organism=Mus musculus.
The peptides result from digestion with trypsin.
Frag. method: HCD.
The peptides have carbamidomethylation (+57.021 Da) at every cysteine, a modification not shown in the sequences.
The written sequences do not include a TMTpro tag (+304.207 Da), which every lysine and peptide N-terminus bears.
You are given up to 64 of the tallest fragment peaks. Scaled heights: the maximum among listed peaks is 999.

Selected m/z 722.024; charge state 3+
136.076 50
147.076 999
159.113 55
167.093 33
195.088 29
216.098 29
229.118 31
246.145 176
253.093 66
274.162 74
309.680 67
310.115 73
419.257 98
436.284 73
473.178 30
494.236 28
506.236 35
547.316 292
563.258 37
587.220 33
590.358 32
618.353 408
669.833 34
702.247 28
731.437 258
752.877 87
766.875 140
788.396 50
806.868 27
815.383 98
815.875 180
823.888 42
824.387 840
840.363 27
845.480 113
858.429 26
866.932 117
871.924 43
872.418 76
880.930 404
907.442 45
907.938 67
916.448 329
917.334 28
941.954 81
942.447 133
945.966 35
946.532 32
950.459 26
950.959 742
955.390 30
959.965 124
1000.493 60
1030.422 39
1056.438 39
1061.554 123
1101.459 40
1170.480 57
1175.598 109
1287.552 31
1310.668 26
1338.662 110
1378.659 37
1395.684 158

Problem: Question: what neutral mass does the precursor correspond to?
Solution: 2163.050 Da, from (m/z − 1.00728) × 3.

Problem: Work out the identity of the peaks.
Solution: immonium Y = 136.076 | y1 = 147.076 | int(GH-CO) = 167.093 | int(GH) = 195.088 | int(NT) = 216.098 | y2-NH3 = 229.118 | y2 = 246.145 | int(HD) = 253.093 | int(GHD) = 310.115 | b1 = 419.257 | int(YGHD) = 473.178 | b2 = 547.316 | a3 = 590.358 | b3 = 618.353 | b4 = 731.437 | b11++ = 766.875 | b12-H2O++ = 815.383 | b12-NH3++ = 815.875 | b12++ = 824.387 | b5 = 845.480 | b13-H2O++ = 871.924 | b13-NH3++ = 872.418 | b13++ = 880.930 | b14-H2O++ = 907.442 | b14-NH3++ = 907.938 | b14++ = 916.448 | b6 = 946.532 | b15-H2O++ = 950.959 | b15++ = 959.965 | b16-H2O++ = 1000.493 | b7 = 1061.554 | b8 = 1175.598 | a9 = 1310.668 | b9 = 1338.662 | b10-NH3 = 1378.659 | b10 = 1395.684

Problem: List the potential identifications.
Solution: NQALNTDNYGHDLASVQ, high

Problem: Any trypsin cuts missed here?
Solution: None present.

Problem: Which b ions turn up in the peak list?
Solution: b1, b2, b3, b4, b5, b6, b7, b8, b9, b10, b11, b12, b13, b14 and b15.

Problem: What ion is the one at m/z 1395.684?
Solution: The ion at m/z 1395.684 is b10, corresponding to the first 10 residues (NQALNTDNYG), charge 1+.

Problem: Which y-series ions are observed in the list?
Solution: y1 and y2.